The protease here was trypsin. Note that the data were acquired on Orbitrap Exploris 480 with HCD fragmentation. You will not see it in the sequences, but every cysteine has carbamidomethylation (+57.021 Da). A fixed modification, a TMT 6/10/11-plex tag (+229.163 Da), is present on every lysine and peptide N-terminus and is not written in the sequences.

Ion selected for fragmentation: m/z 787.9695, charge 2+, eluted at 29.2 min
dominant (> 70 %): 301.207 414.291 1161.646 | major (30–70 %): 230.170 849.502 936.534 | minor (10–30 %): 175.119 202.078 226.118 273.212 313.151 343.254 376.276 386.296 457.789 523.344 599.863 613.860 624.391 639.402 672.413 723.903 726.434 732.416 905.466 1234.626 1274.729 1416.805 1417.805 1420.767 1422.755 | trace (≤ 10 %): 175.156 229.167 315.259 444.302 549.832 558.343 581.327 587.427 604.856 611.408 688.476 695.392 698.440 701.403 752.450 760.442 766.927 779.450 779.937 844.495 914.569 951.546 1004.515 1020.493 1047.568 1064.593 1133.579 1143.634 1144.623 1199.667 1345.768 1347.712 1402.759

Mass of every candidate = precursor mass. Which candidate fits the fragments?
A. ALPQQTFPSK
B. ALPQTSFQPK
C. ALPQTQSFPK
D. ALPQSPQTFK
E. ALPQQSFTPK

D, namely ALPQSPQTFK.

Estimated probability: 99%
Labelled peaks: 376.28 (y1 +K), 523.34 (y2 +F), 624.39 (y3 +T), 752.45 (y4 +Q), 849.50 (y5 +P), 936.53 (y6 +S), 1064.59 (y7 +Q), 1161.65 (y8 +P), 581.33 (y8 2+), 1274.73 (y9 +L), 301.21 (b1 +A), 414.29 (b2 +L), 639.40 (b4 +PQ), 726.43 (b5 +S), 951.55 (b7 +PQ), 1199.67 (b9 +TF), 1047.57 (y7-NH3), 1143.63 (y8-H2O), 1144.62 (y8-NH3), 273.21 (a1), 386.30 (a2), 611.41 (a4), 698.44 (a5), 779.45 (p-NH3 2+), 226.12 (int PQ), 313.15 (int PQS), 230.17 (whole tag)